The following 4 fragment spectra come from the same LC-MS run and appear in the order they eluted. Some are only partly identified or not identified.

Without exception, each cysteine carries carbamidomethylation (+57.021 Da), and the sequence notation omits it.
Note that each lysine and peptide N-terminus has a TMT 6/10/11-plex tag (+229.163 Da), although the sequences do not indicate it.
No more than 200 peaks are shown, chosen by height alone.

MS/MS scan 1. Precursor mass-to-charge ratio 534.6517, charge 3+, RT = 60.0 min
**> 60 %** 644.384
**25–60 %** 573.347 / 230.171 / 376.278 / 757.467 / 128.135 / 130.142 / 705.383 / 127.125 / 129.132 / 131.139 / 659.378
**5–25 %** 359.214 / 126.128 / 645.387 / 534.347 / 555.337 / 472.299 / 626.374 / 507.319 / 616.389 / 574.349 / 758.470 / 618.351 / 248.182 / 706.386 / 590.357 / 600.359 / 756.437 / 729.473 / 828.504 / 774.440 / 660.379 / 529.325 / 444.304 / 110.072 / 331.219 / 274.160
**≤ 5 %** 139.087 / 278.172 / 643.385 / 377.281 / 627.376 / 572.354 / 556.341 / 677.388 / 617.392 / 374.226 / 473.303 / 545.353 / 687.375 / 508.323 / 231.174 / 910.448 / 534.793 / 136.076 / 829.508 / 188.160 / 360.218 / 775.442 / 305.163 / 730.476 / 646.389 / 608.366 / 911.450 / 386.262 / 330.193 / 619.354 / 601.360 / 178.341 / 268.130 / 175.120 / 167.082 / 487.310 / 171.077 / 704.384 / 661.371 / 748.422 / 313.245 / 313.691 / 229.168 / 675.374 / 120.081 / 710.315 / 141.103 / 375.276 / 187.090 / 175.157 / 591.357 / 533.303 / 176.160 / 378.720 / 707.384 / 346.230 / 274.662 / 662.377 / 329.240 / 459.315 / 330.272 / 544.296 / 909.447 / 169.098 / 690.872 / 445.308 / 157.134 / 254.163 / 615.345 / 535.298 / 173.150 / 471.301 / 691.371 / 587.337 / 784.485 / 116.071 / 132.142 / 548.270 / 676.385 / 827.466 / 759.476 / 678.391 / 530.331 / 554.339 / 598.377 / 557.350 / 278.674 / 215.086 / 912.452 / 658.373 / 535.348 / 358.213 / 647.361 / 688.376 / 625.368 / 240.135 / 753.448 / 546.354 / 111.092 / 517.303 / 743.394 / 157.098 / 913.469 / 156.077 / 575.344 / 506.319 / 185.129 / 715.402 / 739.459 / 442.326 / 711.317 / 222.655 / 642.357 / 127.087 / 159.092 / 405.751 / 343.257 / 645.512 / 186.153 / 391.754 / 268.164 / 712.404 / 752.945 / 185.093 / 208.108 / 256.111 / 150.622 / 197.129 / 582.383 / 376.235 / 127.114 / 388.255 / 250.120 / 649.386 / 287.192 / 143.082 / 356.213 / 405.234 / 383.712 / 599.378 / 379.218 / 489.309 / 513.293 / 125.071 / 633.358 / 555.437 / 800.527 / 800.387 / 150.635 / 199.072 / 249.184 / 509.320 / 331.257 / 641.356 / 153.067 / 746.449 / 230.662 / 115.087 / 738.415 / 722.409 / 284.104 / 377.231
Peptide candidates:
1) EITALAPS(-18.01)TMK | toss-up, 50%
2) EITALAPST(-18.01)MK | toss-up, 40%
Too few site-determining ions to place the modification firmly.
Fragment assignments for the leading candidate:
- b4, 644.38
- b3, 573.35
- tag ion, 230.17
- y1, 376.28
- b5, 757.47
- reporter ion, 128.14
- reporter ion, 130.14
- reporter ion, 127.13
- reporter ion, 129.13
- reporter ion, 131.14
- y4-H2O, 659.38
- b1, 359.21
- reporter ion, 126.13
- b4 isotope, 645.39
- b3-H2O, 555.34
- b2, 472.30
- b4-H2O, 626.37
- y2, 507.32
- a4, 616.39
- b3 isotope, 574.35
- b5 isotope, 758.47
- y3-H2O, 590.36
- y5-H2O, 756.44
- a5, 729.47
- b6, 828.50
- y5, 774.44
- y4-H2O isotope, 660.38
- a2, 444.30
- a1, 331.22
- PS(-18.01)-CO internal, 139.09
- y1 isotope, 377.28
- b4-H2O isotope, 627.38
- b3-H2O isotope, 556.34
- y4, 677.39
- a4 isotope, 617.39
- b2 isotope, 473.30
- a3, 545.35
- y2 isotope, 508.32
- tag ion isotope, 231.17
- b6 isotope, 829.51
- b1 isotope, 360.22
- y5 isotope, 775.44
- a5 isotope, 730.48
- b4 2nd isotope, 646.39
- y3, 608.37
- y4-H2O++, 330.19
- PS(-18.01)T internal, 268.13
- PS(-18.01) internal, 167.08
- S(-18.01)T internal, 171.08
- AP-CO internal, 141.10
- y3-H2O isotope, 591.36
- y5-H2O++, 378.72
- AP internal, 169.10
- a2 isotope, 445.31
- AL-CO internal, 157.13
- y2++, 254.16
- reporter ion isotope, 132.14
- y6-H2O, 827.47
- b5 2nd isotope, 759.48
- y4 isotope, 678.39
- b3-H2O 2nd isotope, 557.35
- a3 isotope, 546.35
- AL internal, 185.13
- b5-H2O, 739.46
- PS(-18.01)T-H2O internal, 250.12
- S(-18.01)T-CO internal, 143.08
- y5-H2O++ isotope, 379.22
- y2-H2O, 489.31
- S(-18.01)T-H2O internal, 153.07

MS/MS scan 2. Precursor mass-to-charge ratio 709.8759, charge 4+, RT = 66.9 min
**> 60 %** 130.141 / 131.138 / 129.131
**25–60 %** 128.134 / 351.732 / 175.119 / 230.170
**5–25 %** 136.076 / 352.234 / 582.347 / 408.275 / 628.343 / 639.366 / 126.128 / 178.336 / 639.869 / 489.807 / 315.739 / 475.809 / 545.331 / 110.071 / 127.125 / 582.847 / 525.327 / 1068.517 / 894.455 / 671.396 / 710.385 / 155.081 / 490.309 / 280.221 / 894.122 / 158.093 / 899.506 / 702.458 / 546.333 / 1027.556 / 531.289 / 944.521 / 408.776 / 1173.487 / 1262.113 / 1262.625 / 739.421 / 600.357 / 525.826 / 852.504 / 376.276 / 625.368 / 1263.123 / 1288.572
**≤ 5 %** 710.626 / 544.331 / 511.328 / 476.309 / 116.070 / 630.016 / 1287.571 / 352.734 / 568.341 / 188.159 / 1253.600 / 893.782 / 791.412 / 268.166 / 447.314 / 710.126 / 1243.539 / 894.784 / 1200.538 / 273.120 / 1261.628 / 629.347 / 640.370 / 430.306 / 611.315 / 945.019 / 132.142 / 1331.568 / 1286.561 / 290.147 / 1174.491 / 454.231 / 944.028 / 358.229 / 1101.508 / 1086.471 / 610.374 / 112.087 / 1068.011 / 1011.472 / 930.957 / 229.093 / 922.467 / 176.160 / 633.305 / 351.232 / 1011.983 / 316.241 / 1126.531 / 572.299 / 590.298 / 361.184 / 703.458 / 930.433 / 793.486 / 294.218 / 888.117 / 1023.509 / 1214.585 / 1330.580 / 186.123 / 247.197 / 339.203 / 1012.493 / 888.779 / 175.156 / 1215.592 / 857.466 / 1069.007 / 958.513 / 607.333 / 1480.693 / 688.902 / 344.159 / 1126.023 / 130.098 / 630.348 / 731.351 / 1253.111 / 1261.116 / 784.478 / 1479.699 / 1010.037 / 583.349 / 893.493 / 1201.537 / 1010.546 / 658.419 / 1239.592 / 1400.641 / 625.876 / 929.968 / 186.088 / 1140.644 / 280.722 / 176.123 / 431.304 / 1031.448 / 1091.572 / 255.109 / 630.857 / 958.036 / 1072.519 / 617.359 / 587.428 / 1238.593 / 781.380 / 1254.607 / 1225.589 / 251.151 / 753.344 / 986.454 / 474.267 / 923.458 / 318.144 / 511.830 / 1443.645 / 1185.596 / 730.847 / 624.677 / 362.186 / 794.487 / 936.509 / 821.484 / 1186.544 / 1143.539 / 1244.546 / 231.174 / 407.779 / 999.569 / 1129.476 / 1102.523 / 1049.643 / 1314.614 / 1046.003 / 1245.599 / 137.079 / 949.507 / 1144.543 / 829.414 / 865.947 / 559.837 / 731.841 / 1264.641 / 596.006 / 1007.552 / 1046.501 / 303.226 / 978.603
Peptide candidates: no peptide assigned

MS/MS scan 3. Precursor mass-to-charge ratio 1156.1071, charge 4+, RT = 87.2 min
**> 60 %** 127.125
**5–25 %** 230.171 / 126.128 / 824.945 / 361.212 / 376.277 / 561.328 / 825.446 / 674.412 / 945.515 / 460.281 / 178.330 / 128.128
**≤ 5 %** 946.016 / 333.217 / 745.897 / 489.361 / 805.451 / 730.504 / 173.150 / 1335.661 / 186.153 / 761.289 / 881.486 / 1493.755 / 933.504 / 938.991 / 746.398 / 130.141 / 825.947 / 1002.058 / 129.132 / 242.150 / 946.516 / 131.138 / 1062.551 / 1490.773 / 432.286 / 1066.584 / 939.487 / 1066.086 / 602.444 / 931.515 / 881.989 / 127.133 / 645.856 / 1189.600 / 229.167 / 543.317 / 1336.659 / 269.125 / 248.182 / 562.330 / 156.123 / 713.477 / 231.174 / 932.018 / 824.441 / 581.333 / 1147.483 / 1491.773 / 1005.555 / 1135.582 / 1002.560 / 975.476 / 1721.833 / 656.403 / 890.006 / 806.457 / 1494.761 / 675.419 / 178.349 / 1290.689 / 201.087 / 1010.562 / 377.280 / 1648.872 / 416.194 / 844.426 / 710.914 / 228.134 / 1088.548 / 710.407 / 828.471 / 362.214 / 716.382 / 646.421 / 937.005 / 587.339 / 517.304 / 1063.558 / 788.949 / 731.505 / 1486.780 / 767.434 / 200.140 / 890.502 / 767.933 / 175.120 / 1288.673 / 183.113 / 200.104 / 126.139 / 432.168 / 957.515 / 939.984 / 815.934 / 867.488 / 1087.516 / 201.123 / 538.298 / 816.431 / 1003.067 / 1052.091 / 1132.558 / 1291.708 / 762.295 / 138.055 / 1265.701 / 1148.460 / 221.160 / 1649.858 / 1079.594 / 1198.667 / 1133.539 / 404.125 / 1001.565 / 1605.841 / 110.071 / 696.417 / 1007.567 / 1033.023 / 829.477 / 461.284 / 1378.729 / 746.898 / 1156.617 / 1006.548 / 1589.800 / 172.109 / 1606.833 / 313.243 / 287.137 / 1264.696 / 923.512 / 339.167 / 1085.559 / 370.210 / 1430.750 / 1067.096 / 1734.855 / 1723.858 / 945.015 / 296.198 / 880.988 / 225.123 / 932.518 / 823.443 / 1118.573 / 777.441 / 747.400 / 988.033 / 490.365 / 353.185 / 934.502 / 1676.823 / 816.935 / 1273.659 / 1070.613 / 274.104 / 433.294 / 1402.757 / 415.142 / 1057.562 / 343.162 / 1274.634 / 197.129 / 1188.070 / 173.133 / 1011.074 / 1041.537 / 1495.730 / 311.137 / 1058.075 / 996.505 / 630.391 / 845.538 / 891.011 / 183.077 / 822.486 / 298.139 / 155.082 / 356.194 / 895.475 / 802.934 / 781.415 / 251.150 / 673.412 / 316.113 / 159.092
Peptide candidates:
1) MVTLMQEKNDLQLQVQAEADSLADAEERCDQLIK selected as M+1 | near certain, 98%
Mods: only the fixed ones; Cleavages seen: 27 of 33; Residues the ladder does not order: V15-A19, A23-D24, A25-E26
Fragment assignments:
- reporter ion, 127.13
- tag ion, 230.17
- reporter ion, 126.13
- b10++, 824.95
- b1, 361.21
- y1, 376.28
- b3, 561.33
- b10++ isotope, 825.45
- b4, 674.41
- b12++, 945.52
- b2, 460.28
- reporter ion, 128.13
- b12++ isotope, 946.02
- a1, 333.22
- y10++, 745.90
- y2, 489.36
- b5, 805.45
- y4, 730.50
- b11++, 881.49
- b6, 933.50
- y14++, 938.99
- y10++ isotope, 746.40
- reporter ion, 130.14
- b10++ 2nd isotope, 825.95
- b13++, 1002.06
- reporter ion, 129.13
- LQ internal, 242.15
- b12++ 2nd isotope, 946.52
- reporter ion, 131.14
- b7, 1062.55
- y10, 1490.77
- a2, 432.29
- b14++ isotope, 1066.58
- y14++ isotope, 939.49
- b14++, 1066.09
- y3, 602.44
- b11++ isotope, 881.99
- reporter ion, 127.13
- y8++, 645.86
- b3-H2O, 543.32
- b3 isotope, 562.33
- y4-NH3, 713.48
- tag ion isotope, 231.17
- y7++, 581.33
- y10 isotope, 1491.77
- y6, 1005.56
- b13++ isotope, 1002.56
- b4-H2O, 656.40
- b5 isotope, 806.46
- b4 isotope, 675.42
- y8, 1290.69
- AE internal, 201.09
- y1 isotope, 377.28
- b10, 1648.87
- b8++ isotope, 710.91
- QV internal, 228.13
- b8++, 710.41
- b1 isotope, 362.21
- EKND internal, 716.38
- a4, 646.42
- b12-NH3++, 937.01
- KND internal, 587.34
- b7 isotope, 1063.56
- y4 isotope, 731.51
- y24++, 1486.78
- b9++, 767.43
- QV-CO internal, 200.14
- b9++ isotope, 767.93
- VT-H2O internal, 183.11
- QA internal, 200.10
- RCD internal, 432.17
- y14++ 2nd isotope, 939.98
- b10-H2O++, 815.93
- VT internal, 201.12
- b10-H2O++ isotope, 816.43
- b13++ 2nd isotope, 1003.07
- CDQ internal, 404.13
- b2 isotope, 461.28
- y10++ 2nd isotope, 746.90
- QA-CO internal, 172.11
- QLQ internal, 370.21
- y10++ 3rd isotope, 747.40
- y2 isotope, 490.37
- b6 isotope, 934.50
- y12, 1676.82
- b10-H2O++ 2nd isotope, 816.94
- y8-NH3, 1273.66
- ADS internal, 274.10
- a2 isotope, 433.29
- b14-NH3++, 1057.56
- NDL internal, 343.16
- y15++, 996.51
- y5, 845.54
- AE-H2O internal, 183.08
- QVQ internal, 356.19
- y13++, 895.48
- EAD internal, 316.11

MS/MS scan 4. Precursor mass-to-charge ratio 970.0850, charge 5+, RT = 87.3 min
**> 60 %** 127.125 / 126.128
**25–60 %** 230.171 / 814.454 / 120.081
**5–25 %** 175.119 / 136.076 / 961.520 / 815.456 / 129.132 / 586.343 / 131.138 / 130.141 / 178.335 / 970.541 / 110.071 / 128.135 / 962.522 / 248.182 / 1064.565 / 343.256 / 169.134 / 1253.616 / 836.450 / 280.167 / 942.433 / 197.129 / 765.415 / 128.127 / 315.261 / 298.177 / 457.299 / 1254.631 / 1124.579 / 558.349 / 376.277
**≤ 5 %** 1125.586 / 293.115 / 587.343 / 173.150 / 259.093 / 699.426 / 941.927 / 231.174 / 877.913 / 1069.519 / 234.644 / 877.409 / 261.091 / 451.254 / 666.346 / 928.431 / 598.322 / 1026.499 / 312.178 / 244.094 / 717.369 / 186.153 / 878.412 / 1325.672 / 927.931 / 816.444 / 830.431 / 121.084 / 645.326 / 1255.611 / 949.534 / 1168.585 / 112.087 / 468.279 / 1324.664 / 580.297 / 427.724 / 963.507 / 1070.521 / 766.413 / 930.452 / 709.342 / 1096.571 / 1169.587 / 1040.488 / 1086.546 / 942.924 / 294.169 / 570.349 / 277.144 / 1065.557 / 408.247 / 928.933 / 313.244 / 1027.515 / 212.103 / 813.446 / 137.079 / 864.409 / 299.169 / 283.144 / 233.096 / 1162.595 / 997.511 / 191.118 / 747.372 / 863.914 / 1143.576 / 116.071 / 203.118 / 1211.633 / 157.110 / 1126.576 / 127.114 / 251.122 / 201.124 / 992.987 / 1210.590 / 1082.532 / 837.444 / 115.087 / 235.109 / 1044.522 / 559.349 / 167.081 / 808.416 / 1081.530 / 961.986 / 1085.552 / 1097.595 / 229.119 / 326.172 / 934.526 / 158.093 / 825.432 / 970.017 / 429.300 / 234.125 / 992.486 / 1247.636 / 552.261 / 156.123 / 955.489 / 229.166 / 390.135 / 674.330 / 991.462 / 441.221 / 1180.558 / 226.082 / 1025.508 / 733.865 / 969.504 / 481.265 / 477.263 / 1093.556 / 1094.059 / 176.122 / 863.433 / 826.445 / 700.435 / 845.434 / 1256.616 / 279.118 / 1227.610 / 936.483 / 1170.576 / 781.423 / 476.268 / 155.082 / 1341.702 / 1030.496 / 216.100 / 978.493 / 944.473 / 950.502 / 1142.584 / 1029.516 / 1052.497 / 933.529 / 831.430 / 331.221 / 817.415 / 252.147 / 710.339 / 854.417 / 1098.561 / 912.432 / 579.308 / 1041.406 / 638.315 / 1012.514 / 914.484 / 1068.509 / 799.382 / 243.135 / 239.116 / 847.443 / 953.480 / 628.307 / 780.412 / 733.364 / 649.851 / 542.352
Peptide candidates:
1) LCYVALDFEQEM(+15.99)ATVASSSSLEKSYELPDGQVITIGNER plus a sodium ion in place of a proton (+21.982 Da), site not determined | long shot, 35%
Fragment assignments:
- reporter ion, 127.13
- reporter ion, 126.13
- tag ion, 230.17
- imm. F, 120.08
- y1, 175.12
- imm. Y, 136.08
- reporter ion, 129.13
- reporter ion, 131.14
- reporter ion, 130.14
- reporter ion, 128.14
- b7, 1064.57
- b1, 343.26
- b5, 836.45
- b4, 765.42
- reporter ion, 128.13
- a1, 315.26
- tag ion isotope, 231.17
- y8++, 451.25
- b3, 666.35
- y13++, 717.37
- imm. F isotope, 121.08
- b6, 949.53
- imm. R-NH3, 112.09
- b4 isotope, 766.41
- imm. Y isotope, 137.08
- b8, 1211.63
- y1-H2O, 157.11
- y17++, 1085.55
- y1-NH3, 158.09
- y1 isotope, 176.12
- y15++, 863.43
- y24+++, 944.47
- y15-H2O++, 854.42

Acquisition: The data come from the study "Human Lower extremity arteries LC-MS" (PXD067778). The sample material stems from Homo sapiens. The study screens proteins in lower extremity arteries from patients with type 2 diabetes and from non-diabetic controls to find therapeutic targets for diabetic vascular complications. Three diabetic and three control artery samples, obtained at amputation, were labelled with a 6-plex TMT and measured together in repeated injections. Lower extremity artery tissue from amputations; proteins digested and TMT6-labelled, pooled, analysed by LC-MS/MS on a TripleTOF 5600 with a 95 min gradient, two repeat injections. The sample: material: lower extremity artery. Digested with trypsin. The spectra come from TripleTOF 5600, and fragmentation was by HCD.